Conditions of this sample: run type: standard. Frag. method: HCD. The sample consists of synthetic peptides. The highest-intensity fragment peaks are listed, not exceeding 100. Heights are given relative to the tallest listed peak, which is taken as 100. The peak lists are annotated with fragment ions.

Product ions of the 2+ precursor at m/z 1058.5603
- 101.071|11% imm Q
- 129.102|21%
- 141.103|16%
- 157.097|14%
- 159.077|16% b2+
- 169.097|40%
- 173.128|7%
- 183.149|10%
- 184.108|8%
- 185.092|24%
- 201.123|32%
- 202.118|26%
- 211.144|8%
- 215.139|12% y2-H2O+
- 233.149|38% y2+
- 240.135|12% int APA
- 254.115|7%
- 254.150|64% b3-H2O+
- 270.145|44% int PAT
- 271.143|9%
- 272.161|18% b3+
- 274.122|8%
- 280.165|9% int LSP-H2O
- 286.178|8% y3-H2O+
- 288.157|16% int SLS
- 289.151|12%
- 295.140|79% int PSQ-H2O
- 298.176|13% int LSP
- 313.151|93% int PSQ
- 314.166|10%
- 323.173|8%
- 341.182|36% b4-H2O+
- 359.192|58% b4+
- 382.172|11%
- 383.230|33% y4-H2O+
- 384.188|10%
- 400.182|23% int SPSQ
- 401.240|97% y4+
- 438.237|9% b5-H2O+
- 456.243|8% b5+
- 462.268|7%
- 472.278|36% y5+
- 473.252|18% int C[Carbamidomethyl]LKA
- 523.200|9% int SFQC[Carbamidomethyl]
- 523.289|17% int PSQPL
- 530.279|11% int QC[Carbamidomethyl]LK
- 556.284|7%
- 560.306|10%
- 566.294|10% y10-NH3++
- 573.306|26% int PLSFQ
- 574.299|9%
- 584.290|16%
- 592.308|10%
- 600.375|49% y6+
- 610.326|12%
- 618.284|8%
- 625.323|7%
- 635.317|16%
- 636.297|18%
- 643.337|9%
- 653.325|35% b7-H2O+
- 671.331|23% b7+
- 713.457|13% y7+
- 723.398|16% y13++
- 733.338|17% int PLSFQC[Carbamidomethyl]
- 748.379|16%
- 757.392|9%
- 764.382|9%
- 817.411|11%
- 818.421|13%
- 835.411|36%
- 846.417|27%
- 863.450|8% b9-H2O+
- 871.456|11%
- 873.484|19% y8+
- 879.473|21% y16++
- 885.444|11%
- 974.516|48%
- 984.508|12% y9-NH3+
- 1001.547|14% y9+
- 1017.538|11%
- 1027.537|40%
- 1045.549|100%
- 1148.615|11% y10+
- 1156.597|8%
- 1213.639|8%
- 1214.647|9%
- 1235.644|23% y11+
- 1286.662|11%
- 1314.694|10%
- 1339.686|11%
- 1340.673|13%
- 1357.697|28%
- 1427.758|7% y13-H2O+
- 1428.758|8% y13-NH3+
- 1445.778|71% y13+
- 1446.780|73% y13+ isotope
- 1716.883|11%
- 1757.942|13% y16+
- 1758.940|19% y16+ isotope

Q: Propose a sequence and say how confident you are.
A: {"ASLSPSQPLSFQC[Carbamidomethyl]LKAPATL": "very strong, 99%"}

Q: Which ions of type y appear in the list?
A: y2, y4, y5, y6, y7, y8, y9, y10, y11, y13 and y16.